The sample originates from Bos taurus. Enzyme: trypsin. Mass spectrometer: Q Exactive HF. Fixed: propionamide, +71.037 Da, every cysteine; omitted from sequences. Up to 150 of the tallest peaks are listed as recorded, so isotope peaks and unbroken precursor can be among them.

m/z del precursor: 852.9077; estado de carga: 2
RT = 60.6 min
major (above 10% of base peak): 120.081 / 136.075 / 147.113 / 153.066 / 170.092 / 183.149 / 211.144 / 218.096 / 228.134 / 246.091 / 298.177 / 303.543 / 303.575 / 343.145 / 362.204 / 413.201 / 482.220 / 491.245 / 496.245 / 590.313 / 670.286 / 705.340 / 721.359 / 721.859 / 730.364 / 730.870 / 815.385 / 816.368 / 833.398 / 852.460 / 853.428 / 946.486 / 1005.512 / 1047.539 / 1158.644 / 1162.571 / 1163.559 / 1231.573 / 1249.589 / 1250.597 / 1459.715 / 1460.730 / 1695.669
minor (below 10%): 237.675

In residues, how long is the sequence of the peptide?
Its length is 15 residues.

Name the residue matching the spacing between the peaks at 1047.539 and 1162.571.
That is a gap of 115.032, so it matches aspartate (D) (residue mass 115.027).

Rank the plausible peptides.
NMPLSDTIQDVENTK (confidence 99%)

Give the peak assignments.
1249.59 is y11 | 730.36 is y13++ | 183.15 is PL-CO internal | 730.87 is y13++ iso1 | 218.10 is a2 | 211.14 is PL internal | 1459.72 is y13 | 1460.73 is y13 iso1 | 362.20 is y3 | 833.40 is y7 | 705.34 is y6 | 1250.60 is y11 iso1 | 946.49 is y8 | 721.86 is y13-NH3++ | 413.20 is PLSD internal | 721.36 is y13-H2O++ | 298.18 is PLS internal | 1047.54 is y9 | 1162.57 is y10 | 491.25 is y4 | 246.09 is b2 | 816.37 is y7-NH3 | 590.31 is y5 | 147.11 is y1 | 1231.57 is y11-H2O | 343.15 is b3 | 815.39 is y7-H2O